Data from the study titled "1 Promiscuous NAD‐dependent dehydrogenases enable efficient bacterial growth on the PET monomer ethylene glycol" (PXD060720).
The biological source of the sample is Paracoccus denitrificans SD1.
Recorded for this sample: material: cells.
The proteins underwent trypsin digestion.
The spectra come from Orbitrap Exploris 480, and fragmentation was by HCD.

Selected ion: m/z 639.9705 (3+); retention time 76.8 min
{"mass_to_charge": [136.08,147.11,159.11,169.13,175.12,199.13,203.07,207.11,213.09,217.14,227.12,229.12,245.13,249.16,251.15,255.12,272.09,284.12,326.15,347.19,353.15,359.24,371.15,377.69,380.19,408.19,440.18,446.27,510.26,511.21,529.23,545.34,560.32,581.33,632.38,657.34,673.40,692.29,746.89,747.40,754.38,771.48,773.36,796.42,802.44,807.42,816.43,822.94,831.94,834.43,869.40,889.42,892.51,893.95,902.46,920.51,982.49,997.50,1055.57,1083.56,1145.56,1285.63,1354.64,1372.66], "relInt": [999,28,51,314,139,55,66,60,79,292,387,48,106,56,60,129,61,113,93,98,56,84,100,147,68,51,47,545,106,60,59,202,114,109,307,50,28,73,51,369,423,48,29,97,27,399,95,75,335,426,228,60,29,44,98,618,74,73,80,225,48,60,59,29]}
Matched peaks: 147.11 is y_1; 347.19 is y_3; 510.26 is y_4; 754.38 is y_6; 377.69 is y_6^2; 869.40 is y_7; 982.49 is y_8; 1145.56 is y_9; 245.13 is b_2; 773.36 is b_8; 227.12 is b_2-H2O; 217.14 is a_2; 284.12 is internal PDA; 371.15 is internal PDAS; 408.19 is internal PFY; 529.23 is internal PDASSA; 136.08 is Y immonium
Peptide: LMPDASSAYIDPFYAEK
Conf.: confident
PTMs: none | Molecular formula: C88H128N18O28S | Precursor mass error: +1.6 ppm | Intensity explained: 34% | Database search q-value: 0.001 | From protein: Glutamine synthetase (Pden_4462, A1BAI2) | Location: 68-84 | Organism: Paracoccus denitrificans | Measured neutral mass: 1916.890 Da | Order not shown by the fragments: L1-M2, P3-A8, P12-F13, A15-E16